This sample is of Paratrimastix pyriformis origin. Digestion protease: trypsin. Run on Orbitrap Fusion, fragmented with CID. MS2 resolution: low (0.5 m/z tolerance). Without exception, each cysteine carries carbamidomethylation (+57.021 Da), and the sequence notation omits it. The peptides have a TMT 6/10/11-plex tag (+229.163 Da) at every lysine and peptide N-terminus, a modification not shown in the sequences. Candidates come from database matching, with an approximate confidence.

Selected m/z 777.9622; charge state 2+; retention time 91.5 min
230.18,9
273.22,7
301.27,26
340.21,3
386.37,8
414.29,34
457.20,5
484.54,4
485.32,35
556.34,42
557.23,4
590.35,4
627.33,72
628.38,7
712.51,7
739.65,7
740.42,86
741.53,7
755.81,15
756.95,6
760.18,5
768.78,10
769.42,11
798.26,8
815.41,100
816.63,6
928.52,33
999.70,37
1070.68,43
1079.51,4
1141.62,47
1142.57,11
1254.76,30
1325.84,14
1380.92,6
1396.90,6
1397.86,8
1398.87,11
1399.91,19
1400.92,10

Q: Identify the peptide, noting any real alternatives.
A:
#1 ALAAALPQNSTLR [secure]

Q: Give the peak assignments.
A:
a1: 273.22
b1: 301.27
a2: 386.37
b2: 414.29
a3: 457.20
b3: 485.32
b4: 556.34
b4 isotope: 557.23
y5: 590.35
b5: 627.33
b5 isotope: 628.38
a6: 712.51
b6: 740.42
b6 isotope: 741.53
precursor-H2O(2+): 768.78
y7: 815.41
y8: 928.52
y9: 999.70
y10: 1070.68
b9: 1079.51
y11: 1141.62
y11 isotope: 1142.57
y12: 1254.76
b12: 1380.92